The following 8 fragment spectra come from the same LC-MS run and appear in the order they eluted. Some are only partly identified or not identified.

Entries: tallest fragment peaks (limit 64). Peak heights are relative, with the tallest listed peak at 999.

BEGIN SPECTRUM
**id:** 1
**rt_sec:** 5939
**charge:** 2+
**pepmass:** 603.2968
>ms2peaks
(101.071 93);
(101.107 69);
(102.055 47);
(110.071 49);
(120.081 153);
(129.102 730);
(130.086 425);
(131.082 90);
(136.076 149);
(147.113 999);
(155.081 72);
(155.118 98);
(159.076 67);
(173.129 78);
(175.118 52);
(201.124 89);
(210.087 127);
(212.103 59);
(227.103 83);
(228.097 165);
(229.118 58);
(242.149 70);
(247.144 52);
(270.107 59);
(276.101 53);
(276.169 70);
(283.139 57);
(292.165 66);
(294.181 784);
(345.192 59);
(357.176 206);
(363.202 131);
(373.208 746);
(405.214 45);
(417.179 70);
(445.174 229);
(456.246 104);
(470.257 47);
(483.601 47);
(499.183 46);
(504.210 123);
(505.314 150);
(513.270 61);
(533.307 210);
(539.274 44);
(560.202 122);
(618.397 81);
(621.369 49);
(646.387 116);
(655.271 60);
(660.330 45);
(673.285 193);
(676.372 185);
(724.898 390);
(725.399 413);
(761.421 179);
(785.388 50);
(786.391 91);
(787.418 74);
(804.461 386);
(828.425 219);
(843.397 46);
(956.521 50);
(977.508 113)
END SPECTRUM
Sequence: KYAGILDC[Trioxidation]FK
Confidence in the match: 90%
Alternative assignments: none in contention
Peak assignments: {"y1": 147.11, "y2": 294.18, "y1-H2O": 129.10, "y1-NH3": 130.09, "y3": 445.17, "b5": 533.31, "y5": 673.29, "b7": 761.42, "F immonium": 120.08, "a5": 505.31, "Y immonium": 136.08, "b3": 363.20, "y4": 560.20, "b6": 646.39, "a6": 618.40, "y2-H2O": 276.17, "int. AGI": 242.15, "a1": 101.11, "b2": 292.17, "y5-H2O": 655.27, "b3-H2O": 345.19, "y7": 843.40, "int. YAGI": 405.21}

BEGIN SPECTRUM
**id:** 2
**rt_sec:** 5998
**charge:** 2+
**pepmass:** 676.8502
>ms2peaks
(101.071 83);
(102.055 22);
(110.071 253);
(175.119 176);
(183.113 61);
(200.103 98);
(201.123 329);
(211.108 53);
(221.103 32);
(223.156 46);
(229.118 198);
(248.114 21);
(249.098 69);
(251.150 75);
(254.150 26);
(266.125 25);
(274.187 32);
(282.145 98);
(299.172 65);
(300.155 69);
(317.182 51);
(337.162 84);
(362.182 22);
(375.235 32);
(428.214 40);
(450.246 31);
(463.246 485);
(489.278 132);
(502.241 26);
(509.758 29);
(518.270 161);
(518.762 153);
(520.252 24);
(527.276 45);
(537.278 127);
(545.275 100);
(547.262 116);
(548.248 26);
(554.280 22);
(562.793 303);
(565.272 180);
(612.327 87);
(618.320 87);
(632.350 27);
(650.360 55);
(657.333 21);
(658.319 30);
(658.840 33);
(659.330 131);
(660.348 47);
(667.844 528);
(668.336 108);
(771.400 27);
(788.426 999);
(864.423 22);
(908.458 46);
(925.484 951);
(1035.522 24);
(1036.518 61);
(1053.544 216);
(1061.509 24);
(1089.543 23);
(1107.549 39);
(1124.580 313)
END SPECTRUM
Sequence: EVAQHLGENTVR
Confidence in the match: 99%
Alternative assignments: none in contention
Peak assignments: {"y7": 788.43, "y8": 925.48, "prec-H2O(2+)": 667.84, "y8(2+)": 463.25, "a2": 201.12, "y10": 1124.58, "y10(2+)": 562.79, "H immonium": 110.07, "y9": 1053.54, "b2": 229.12, "b5": 565.27, "y1": 175.12, "y9-H2O(2+)": 518.27, "y9-NH3(2+)": 518.76, "y4": 489.28, "a5": 537.28, "b5-H2O": 547.26, "prec-NH3(2+)": 668.34, "b3-H2O": 282.15, "int. AQ": 200.10, "y11(2+)": 612.33, "y5": 618.32, "int. AQH": 337.16, "Q immonium": 101.07, "int. HL": 251.15, "b3": 300.16, "int. VAQ": 299.17, "y9-NH3": 1036.52, "b2-H2O": 211.11, "b6-H2O": 660.35, "int. HL-CO": 223.16, "y8-NH3": 908.46, "y9(2+)": 527.28, "b4": 428.21, "y10-NH3": 1107.55, "y2": 274.19, "y3": 375.24, "int. AQHL": 450.25, "y6-NH3": 658.32, "y7-NH3": 771.40, "b5-NH3": 548.25, "int. QH": 266.13, "b10-H2O": 1061.51, "y10-NH3(2+)": 554.28, "a1": 102.06, "b8": 864.42, "y6-H2O": 657.33}

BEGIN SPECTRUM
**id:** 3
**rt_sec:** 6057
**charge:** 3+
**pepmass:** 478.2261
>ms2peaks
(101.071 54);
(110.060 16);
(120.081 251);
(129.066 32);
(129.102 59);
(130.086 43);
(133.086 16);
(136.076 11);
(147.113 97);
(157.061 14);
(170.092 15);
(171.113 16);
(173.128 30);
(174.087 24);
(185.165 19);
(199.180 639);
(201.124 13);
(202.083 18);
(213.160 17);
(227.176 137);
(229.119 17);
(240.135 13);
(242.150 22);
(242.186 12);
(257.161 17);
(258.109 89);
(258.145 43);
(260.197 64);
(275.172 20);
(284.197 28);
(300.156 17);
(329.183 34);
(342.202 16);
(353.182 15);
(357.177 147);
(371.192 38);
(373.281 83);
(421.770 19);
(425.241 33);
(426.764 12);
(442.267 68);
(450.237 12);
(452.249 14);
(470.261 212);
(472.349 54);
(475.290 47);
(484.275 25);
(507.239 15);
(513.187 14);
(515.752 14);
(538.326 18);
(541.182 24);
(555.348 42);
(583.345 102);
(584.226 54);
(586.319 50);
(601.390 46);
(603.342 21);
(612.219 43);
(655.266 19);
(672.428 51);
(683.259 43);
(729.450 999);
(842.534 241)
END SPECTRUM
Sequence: NSSIDAAFQSLQK plus an aluminium ion in place of three protons (+23.958 Da), site not determined
Confidence in the match: 75%
Alternative assignments: none in contention
Peak assignments: {"F immonium": 120.08, "y1": 147.11, "y1-H2O": 129.10, "Q immonium": 101.07, "a6": 584.23, "y5-NH3": 586.32, "y4": 475.29, "b7": 683.26, "y2-NH3": 258.15, "b6": 612.22, "y1-NH3": 130.09, "b5": 541.18, "a2": 174.09, "y5": 603.34, "y2": 275.17, "a7": 655.27, "b2": 202.08, "y2-H2O": 257.16, "y9-H2O(2+)": 507.24, "a5": 513.19}

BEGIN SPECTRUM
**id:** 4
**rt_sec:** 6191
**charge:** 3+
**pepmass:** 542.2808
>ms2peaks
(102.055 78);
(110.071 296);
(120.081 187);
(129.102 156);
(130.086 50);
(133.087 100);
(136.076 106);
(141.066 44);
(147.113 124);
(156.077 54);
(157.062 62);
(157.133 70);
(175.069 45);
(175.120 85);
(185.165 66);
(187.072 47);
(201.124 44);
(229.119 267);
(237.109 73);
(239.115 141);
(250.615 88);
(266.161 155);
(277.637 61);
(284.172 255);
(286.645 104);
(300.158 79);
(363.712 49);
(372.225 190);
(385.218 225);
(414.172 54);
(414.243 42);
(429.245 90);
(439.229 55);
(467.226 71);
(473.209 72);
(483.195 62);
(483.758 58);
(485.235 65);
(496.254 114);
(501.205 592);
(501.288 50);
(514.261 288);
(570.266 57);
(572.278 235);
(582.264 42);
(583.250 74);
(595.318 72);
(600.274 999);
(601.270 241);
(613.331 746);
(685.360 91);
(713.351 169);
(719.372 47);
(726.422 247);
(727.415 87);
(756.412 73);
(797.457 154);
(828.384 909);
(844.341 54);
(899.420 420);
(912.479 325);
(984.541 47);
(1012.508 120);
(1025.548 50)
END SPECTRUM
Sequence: [Formyl]-DRNSVIDAIVETHK
Confidence in the match: 90%
Alternative assignments: none in contention
Peak assignments: {"b5": 600.27, "b7": 828.38, "y5": 613.33, "b4": 501.21, "b8": 899.42, "y8": 912.48, "H immonium": 110.07, "y4": 514.26, "int. ID": 229.12, "y2": 284.17, "y6": 726.42, "a5": 572.28, "y3": 385.22, "b6": 713.35, "y1-H2O": 129.10, "y2-H2O": 266.16, "y7": 797.46, "int. TH": 239.12, "y1": 147.11, "b9": 1012.51, "y4-H2O": 496.25, "a6": 685.36, "int. IDA": 300.16, "E immonium": 102.06, "b5-NH3": 583.25, "a4": 473.21, "y5-H2O": 595.32, "int. VETH": 467.23, "b4-H2O": 483.20, "b3": 414.17, "y1-NH3": 130.09, "y9": 1025.55, "y6(2+)": 363.71, "int. DA": 187.07, "int. ID-CO": 201.12, "b5-H2O": 582.26}

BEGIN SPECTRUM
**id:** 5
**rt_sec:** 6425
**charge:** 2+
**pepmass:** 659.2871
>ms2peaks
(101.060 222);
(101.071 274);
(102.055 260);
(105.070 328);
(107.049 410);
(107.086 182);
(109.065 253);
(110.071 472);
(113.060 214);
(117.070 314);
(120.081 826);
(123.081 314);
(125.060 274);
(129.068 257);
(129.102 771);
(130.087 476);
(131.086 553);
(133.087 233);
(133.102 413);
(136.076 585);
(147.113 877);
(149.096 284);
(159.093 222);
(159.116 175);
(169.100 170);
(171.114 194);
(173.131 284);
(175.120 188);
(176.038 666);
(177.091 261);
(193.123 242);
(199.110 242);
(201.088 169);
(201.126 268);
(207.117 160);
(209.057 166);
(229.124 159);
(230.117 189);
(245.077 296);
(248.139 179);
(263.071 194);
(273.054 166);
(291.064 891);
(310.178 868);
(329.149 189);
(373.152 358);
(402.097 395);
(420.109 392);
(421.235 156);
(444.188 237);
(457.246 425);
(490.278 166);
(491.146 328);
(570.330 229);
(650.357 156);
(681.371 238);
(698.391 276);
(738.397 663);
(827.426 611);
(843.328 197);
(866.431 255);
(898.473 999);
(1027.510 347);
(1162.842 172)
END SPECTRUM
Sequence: [Formyl]-M[Oxidation]DEAEQLFYK
Confidence in the match: 90%
Alternative assignments: none in contention
Peak assignments: {"y7": 898.47, "b2": 291.06, "y1": 147.11, "y2": 310.18, "F immonium": 120.08, "y1-H2O": 129.10, "b1": 176.04, "y6": 827.43, "Y immonium": 136.08, "y1-NH3": 130.09, "y3": 457.25, "b3-H2O": 402.10, "b3": 420.11, "y8": 1027.51, "b4": 491.15, "int. DE": 245.08, "y5": 698.39, "Q immonium": 101.07, "E immonium": 102.06, "y5-NH3": 681.37, "y4": 570.33, "b7-H2O": 843.33, "a2": 263.07, "int. AEQ": 329.15, "int. EA": 201.09, "b2-H2O": 273.05}

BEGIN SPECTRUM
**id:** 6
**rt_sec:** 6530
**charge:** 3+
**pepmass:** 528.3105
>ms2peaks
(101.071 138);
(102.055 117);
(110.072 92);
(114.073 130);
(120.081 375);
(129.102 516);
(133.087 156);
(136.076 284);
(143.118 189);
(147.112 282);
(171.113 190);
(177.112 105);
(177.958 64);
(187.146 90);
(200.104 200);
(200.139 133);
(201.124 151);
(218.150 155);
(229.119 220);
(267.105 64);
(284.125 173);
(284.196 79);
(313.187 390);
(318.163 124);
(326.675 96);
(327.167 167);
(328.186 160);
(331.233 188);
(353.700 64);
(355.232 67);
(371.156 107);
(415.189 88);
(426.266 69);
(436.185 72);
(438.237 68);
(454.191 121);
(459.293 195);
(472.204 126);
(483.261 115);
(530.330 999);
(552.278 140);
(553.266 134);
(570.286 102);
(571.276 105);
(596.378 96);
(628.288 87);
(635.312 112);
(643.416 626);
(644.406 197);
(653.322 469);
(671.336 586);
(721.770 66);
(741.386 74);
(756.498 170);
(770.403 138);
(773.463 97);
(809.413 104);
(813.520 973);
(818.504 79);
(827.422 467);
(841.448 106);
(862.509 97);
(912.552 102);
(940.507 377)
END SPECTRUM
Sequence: KAPGQ[Deamidated]STVGLLAQLAK
Confidence in the match: 90%
Alternative assignments: none in contention
Peak assignments: {"y5": 530.33, "y8": 813.52, "y6": 643.42, "b7": 671.34, "y1-H2O": 129.10, "b7-H2O": 653.32, "b9": 827.42, "int. LAQ": 313.19, "b10": 940.51, "y1": 147.11, "int. AQ": 200.10, "y4": 459.29, "int. GL": 171.11, "int. GL-CO": 143.12, "y3": 331.23, "int. PGQ[Deamidated]": 284.13, "y7": 756.50, "b7-H2O(2+)": 327.17, "y2": 218.15, "y2-NH3": 201.12, "b6-H2O": 552.28, "b8": 770.40, "Q immonium": 101.07, "b6-NH3": 553.27, "b2": 200.14, "int. PGQ[Deamidated]ST": 472.20, "b5": 483.26, "int. PGQ[Deamidated]S": 371.16, "int. PGQ[Deamidated]STV": 571.28, "b9-H2O": 809.41, "b6": 570.29, "int. GLL": 284.20, "int. GLLA": 355.23}

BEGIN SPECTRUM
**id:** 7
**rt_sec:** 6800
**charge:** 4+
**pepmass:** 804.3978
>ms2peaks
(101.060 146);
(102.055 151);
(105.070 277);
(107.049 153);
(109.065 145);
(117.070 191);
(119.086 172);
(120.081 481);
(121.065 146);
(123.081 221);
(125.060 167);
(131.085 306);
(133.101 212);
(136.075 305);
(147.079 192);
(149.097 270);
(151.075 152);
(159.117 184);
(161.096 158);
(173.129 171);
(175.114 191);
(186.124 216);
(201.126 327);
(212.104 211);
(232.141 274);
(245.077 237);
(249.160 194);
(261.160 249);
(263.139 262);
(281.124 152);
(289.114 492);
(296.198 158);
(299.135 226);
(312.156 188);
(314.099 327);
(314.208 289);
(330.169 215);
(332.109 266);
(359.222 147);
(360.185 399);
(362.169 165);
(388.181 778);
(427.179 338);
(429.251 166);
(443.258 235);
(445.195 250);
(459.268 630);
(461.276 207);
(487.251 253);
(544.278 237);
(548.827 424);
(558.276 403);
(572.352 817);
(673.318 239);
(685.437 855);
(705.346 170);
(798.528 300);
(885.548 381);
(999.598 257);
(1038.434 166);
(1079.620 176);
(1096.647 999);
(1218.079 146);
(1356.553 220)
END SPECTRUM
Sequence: SSNVVYLPSQHSGGGNSESSGSPNSLLLNIGR
Confidence in the match: 90%
Alternative assignments: none in contention
Peak assignments: {"y10": 1096.65, "y6": 685.44, "y5": 572.35, "b4": 388.18, "y4": 459.27, "b3": 289.11, "y10(2+)": 548.83, "a4": 360.19, "y8": 885.55, "int. SL": 201.13, "Y immonium": 136.08, "y7": 798.53, "int. SLL": 314.21, "y2": 232.14, "int. VY": 263.14, "y9": 999.60, "b5": 487.25, "int. SPN": 299.14, "int. PN": 212.10, "y10-NH3": 1079.62, "int. SL-CO": 173.13, "int. SLL-H2O": 296.20, "int. SPN-H2O": 281.12, "E immonium": 102.06, "y25-NH3(2+)": 1218.08}

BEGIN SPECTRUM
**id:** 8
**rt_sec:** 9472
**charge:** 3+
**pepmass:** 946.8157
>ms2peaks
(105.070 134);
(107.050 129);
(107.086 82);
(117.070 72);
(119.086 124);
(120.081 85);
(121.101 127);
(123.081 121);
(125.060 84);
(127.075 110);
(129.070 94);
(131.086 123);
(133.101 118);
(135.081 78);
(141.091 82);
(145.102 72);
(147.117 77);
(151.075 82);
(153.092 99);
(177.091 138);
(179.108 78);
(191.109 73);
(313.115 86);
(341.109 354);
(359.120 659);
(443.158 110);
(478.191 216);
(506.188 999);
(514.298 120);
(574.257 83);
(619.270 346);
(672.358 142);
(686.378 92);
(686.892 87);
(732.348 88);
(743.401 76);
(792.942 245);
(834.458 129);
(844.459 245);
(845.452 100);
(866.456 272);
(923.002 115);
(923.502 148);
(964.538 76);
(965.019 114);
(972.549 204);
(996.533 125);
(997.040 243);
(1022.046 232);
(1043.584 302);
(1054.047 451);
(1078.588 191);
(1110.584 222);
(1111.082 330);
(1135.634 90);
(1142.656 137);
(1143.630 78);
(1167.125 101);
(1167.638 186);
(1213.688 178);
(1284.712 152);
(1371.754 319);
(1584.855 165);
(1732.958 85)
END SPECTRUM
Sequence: [Formyl]-ESNFLIDFLM[Oxidation]GGVSAAVAKTAASPIER
Confidence in the match: 90%
Alternative assignments: none in contention
Peak assignments: {"b4": 506.19, "b3": 359.12, "y21(2+)": 1054.05, "b3-H2O": 341.11, "b5": 619.27, "y22(2+) isotope": 1111.08, "y14": 1371.75, "y10": 1043.58, "y18(2+)": 866.46, "y8": 844.46, "y17(2+)": 792.94, "y20(2+) isotope": 997.04, "y21-CH4SO(2+)": 1022.05, "y22(2+)": 1110.58, "a4": 478.19, "y9": 972.55, "y22-CH4SO(2+)": 1078.59, "y12": 1213.69, "y17": 1584.86, "y13": 1284.71, "y19(2+) isotope": 923.50, "y6": 672.36, "y11": 1142.66, "y18-CH4SO(2+)": 834.46, "y20(2+)": 996.53, "y4": 514.30, "y19(2+)": 923.00, "y23(2+)": 1167.13, "y14(2+)": 686.38, "b6": 732.35, "F immonium": 120.08, "y7": 743.40, "y20-CH4SO(2+)": 964.54}

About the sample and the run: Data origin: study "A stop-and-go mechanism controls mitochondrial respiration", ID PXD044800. The biological material was derived from Saccharomyces cerevisiae. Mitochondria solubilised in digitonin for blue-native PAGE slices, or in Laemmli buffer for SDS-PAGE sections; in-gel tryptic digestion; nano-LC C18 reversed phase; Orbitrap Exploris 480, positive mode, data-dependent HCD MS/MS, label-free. The enzyme used for digestion was trypsin. The experiment used Orbitrap Exploris 480 as its mass spectrometer.